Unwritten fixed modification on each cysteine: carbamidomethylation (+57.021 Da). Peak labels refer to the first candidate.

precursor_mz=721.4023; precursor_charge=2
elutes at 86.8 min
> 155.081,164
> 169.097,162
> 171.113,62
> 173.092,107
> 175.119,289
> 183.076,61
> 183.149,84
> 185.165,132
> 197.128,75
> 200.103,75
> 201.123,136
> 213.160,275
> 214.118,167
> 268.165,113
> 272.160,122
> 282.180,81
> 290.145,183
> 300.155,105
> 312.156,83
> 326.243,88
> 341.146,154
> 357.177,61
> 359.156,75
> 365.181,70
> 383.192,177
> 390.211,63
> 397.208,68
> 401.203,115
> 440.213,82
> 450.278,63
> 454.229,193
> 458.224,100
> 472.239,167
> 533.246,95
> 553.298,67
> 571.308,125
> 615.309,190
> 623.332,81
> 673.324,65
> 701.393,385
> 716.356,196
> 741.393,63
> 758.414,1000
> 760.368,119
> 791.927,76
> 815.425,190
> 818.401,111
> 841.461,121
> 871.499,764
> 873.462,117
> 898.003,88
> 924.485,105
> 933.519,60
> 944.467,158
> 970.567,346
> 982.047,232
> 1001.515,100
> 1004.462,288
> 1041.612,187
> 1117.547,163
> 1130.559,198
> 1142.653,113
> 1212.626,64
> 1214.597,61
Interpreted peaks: {"int. GP": 155.081, "int. AV": 171.113, "int. TA": 173.092, "y1+": 175.119, "int. VI-CO": 185.165, "int. IS": 201.123, "int. VI": 213.160, "int. IGP": 268.165, "a3+": 272.160, "b3+": 300.155, "b4-H2O+": 383.192, "y3+": 390.211, "b4+": 401.203, "b5-H2O+": 454.229, "b5+": 472.239, "b6-H2O+": 553.298, "b6+": 571.308, "y6+": 701.393, "y7-NH3+": 741.393, "y7+": 758.414, "y8+": 871.499, "y9+": 970.567, "y10+": 1041.612, "y11+": 1142.653}
Best hit: ADITAVIGPTISQR (prob. 99%)
PTMs: none; Theoretical neutral mass: 1440.7936 Da; Bonds covered: 8 of 13; Species: Ruegeria pomeroyi; Precursor neutral mass: 1440.790 Da; Order not shown by the fragments: A1-I3, P9-I11, S12-Q13
Further peaks fit a co-eluting peptide: EVGPLEVTPLDDR/2 at m/z 720.37, with y2+ 290.145, y5+ 615.309, y6+ 716.356, y7+ 815.425, y8+ 944.467

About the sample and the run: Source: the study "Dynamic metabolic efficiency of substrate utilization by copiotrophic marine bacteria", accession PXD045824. The study's record names Alteromonas macleodii and Ruegeria pomeroyi DSS-3. Experimental condition: strain: DSS-3; material: cells; medium: glucose + acetate. The proteins had been digested by trypsin. Mass spectrometer: Orbitrap Fusion.